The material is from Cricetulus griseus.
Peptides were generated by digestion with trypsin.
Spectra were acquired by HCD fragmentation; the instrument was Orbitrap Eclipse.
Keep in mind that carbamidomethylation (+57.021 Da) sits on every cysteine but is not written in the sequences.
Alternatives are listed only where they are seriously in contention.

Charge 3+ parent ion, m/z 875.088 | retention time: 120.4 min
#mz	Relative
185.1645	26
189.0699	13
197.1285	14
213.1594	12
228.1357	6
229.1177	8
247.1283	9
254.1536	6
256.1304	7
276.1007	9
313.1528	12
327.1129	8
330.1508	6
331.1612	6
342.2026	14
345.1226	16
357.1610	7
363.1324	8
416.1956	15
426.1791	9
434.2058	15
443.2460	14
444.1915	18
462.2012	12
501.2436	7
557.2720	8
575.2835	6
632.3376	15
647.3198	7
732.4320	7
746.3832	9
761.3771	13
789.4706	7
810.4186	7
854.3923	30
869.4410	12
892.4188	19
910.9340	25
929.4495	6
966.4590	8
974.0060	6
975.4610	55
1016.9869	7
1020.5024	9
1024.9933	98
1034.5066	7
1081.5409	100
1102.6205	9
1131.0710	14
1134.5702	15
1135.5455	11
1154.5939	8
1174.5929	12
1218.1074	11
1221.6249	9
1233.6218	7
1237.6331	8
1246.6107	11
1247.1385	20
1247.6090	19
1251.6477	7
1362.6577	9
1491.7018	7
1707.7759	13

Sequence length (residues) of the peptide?
Number of residues: 23.

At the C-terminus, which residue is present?
R (arginine).

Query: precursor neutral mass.
Evaluating 3 × (m/z − 1.00728) gives 2622.242 Da.

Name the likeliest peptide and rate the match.
MGSSVIVEISEEEVNKMESQLER
ID confidence: very strong

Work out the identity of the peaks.
| m/z | ion |
|---|---|
| 185.16 | internal VI-CO |
| 189.07 | b2 |
| 213.16 | internal VI |
| 229.12 | internal VE |
| 276.10 | b3 |
| 331.16 | internal GSSV |
| 342.20 | internal IVE |
| 345.12 | b4-H2O |
| 363.13 | b4 |
| 434.21 | a5 |
| 444.19 | b5-H2O |
| 462.20 | b5 |
| 557.27 | b6-H2O |
| 575.28 | b6 |
| 632.34 | y5 |
| 761.38 | y6 |
| 854.39 | y14^2+ |
| 892.42 | y7 |
| 910.93 | y15^2+ |
| 966.46 | y16-H2O^2+ |
| 975.46 | y16^2+ |
| 1020.50 | y8 |
| 1024.99 | y17^2+ |
| 1081.54 | y18^2+ |
| 1131.07 | y19^2+ |
| 1134.57 | y9 |
| 1174.59 | y20^2+ |
| 1218.11 | y21^2+ |
| 1233.62 | y10 |
| 1246.61 | y22^2+ |
| 1362.66 | y11 |
| 1491.70 | y12 |
| 1707.78 | y14 |